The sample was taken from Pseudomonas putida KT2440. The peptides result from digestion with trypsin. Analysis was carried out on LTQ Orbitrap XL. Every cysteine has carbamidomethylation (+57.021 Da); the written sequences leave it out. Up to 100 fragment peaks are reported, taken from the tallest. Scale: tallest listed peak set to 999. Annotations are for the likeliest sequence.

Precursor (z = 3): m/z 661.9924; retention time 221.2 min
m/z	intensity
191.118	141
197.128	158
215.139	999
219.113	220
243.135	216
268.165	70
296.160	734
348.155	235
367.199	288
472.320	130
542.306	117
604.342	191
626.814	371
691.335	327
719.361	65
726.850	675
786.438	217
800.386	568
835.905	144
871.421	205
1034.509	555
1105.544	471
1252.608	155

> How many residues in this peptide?
It contains 18 residues.

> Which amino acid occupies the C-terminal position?
Residue: lysine (K).

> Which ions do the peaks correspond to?
604.342 y5, 719.361 y6, 1034.509 y9, 1105.544 y10, 1252.608 y11, 626.814 y11 2+, 691.335 y12 2+, 726.850 y13 2+, 800.386 y14 2+, 835.905 y15 2+, 871.421 y16 2+, 243.135 b2, 296.160 b3-H2O, 367.199 b4-H2O, 215.139 a2, 191.118 internal AF-CO, 219.113 internal AF, 348.155 internal FAQ[Deamidated]

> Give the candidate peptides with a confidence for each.
ELAAFAQ[Deamidated]FASDLDEATRK
Posterior probability: 99%

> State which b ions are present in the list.
b2.

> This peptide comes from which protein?
ATP synthase subunit alpha (atpA, Q88BX2), residues 403 to 420.

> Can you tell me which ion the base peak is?
The annotation at m/z 215.139 is a2, which stands for the first 2 residues (EL), charge 1+, minus CO.